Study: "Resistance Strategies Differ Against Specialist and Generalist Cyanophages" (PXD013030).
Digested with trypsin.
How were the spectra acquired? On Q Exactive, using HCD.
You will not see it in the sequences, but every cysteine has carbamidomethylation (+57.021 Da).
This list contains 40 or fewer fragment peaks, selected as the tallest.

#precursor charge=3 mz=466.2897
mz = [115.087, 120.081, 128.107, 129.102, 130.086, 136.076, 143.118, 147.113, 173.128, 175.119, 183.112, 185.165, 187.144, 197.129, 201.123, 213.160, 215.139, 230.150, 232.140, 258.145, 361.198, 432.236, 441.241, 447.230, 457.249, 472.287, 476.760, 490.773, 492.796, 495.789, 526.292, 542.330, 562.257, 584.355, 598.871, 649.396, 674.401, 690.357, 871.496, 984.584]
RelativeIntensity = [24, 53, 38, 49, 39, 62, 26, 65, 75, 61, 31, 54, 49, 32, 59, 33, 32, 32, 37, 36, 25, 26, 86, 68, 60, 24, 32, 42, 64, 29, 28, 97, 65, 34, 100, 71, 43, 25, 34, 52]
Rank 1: VTIVLGTRPEAIK (0.99)
Precursor error: +1.7 ppm; Intensity explained: 39%; Backbone bonds with an ion: 6 of 12; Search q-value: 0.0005; Measured neutral mass: 1395.847 Da; Order taken from the database: G6-I12
Fragment annotation: 129.102 y(1)-H2O; 130.086 y(1)-NH3; 147.113 y(1); 173.128 a(2); 183.112 b(2)-H2O; 201.123 b(2); 492.796 y(9)(2+); 542.330 y(10)(2+); 598.871 y(11)(2+); 649.396 y(12)(2+); 871.496 y(8); 984.584 y(9)